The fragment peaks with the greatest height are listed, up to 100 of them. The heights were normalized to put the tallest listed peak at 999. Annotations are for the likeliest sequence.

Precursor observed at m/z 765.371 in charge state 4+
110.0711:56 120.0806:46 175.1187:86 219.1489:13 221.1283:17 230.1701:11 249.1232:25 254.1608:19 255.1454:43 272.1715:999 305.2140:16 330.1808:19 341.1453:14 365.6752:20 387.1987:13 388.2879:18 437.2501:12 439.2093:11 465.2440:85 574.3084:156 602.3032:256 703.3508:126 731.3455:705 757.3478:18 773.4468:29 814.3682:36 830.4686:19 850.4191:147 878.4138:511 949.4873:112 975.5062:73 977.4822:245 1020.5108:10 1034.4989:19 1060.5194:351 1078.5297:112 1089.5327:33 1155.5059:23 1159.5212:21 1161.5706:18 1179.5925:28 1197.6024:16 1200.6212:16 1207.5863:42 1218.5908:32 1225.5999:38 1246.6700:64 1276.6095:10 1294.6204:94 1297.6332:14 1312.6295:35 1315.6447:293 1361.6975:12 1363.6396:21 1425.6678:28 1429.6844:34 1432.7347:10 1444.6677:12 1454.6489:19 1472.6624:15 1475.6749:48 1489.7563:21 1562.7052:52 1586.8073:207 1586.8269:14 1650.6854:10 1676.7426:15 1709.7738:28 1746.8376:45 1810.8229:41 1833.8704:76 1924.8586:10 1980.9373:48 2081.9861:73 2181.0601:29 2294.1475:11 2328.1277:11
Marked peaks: 110.0711 is imm H, 120.0806 is imm F, 175.1187 is y1, 221.1283 is internal TF-CO, 249.1232 is internal TF, 254.1608 is y2-H2O, 255.1454 is y2-NH3, 272.1715 is y2, 305.2140 is intact tag, 341.1453 is internal PGAD, 387.1987 is y3, 437.2501 is a1, 465.2440 is b1, 574.3084 is a2, 602.3032 is b2, 703.3508 is a3, 731.3455 is b3, 757.3478 is y7, 773.4468 is internal PGADK(tmtpro), 814.3682 is y8, 830.4686 is internal PGADK(tmtpro)G, 850.4191 is a4, 878.4138 is b4, 949.4873 is a5, 977.4822 is b5, 1060.5194 is b6-H2O, 1078.5297 is b6, 1197.6024 is a7, 1207.5863 is b7-H2O, 1225.5999 is b7, 1246.6700 is y9, 1294.6204 is b8-H2O, 1312.6295 is b8, 1361.6975 is y10, 1432.7347 is y11, 1444.6677 is a9, 1454.6489 is b9-H2O, 1472.6624 is b9, 1489.7563 is y12, 1586.8073 is y13, 1746.8376 is y14, 1833.8704 is y15, 1980.9373 is y16, 2081.9861 is y17, 2181.0601 is y18, 2328.1277 is y19
Sequence: (tmtpro)-C(cam)HEFVTFSC(cam)PGADK(tmtpro)GPASDDPR (prob. 99%)
Elemental formula: C119[13C]14H202N32[15N]4O42S2
Explained intensity: 84%
Backbone bonds with an ion: 18 of 21
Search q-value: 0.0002
Protein: Protein kinase C beta type (Prkcb, P68403)

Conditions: Species sampled: Rattus norvegicus. Experimental condition: material: hippocampus; time: aged (70 weeks old at start); tmt mix: ethanol gavage and water gavage rats; fraction: 24. Proteins were cut into peptides with trypsin. The peptides were measured on Q Exactive HF.